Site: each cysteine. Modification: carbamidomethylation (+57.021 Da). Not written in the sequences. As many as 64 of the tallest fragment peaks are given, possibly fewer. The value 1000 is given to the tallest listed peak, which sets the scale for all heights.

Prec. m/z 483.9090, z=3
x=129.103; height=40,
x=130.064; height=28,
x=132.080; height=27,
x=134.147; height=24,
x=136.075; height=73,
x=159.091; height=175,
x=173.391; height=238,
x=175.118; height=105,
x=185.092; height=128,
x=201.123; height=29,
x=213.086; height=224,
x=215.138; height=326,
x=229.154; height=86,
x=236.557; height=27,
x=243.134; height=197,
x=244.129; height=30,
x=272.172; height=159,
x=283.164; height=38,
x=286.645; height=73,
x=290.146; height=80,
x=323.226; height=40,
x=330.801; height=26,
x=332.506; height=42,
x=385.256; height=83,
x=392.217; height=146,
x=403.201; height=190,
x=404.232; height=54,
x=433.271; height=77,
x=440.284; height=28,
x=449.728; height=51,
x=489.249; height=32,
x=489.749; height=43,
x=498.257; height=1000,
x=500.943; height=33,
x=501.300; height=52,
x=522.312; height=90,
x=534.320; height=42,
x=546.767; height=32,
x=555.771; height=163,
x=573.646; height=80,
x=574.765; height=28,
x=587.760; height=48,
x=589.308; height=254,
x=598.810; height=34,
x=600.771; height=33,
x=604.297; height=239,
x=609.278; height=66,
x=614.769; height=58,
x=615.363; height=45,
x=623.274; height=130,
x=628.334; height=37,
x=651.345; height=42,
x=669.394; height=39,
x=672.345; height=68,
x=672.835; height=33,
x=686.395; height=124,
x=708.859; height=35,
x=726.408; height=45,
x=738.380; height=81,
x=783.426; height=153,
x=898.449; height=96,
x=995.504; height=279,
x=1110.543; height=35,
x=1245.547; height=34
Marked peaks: y1 (175.12), y2 (272.17), y3 (385.26), y4 (522.31), y6 (726.41), y7 (783.43), y7(2+) (392.22), y8 (898.45), y8(2+) (449.73), y9 (995.50), y9(2+) (498.26), y10 (1110.54), y10(2+) (555.77), y11(2+) (604.30), y11(3+) (403.20), b2 (243.13), y9-H2O(2+) (489.25), y9-NH3(2+) (489.75), y10-H2O(2+) (546.77), a2 (215.14), int(PD-CO) (185.09), int(PD) (213.09)
Proposed sequence: LEPDPDGGFHIPR (confidence 0.99)
Modified residues: none
Elemental formula: C65H96N18O20
Share of listed intensity explained: 59%
Protein: Peroxiredoxin OsmC (osmC, A0A0D8FQ95)
Residues: 87-99
Organism: Ferrimicrobium acidiphilum
Specificity: one end was not made by the enzyme
Residues the ladder does not order: L1-E2, G8-F9

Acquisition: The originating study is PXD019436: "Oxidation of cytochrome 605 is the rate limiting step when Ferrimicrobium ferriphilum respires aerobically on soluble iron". The sample was prepared from Ferrimicrobium acidiphilum DSM 19497. Sample details: run type: fraction series; strain: DSM 19497; material: cells; fraction: basic reverse phase fraction 06. Proteolytic enzyme: trypsin. Tandem mass spectra were obtained on Orbitrap Fusion by means of HCD fragmentation.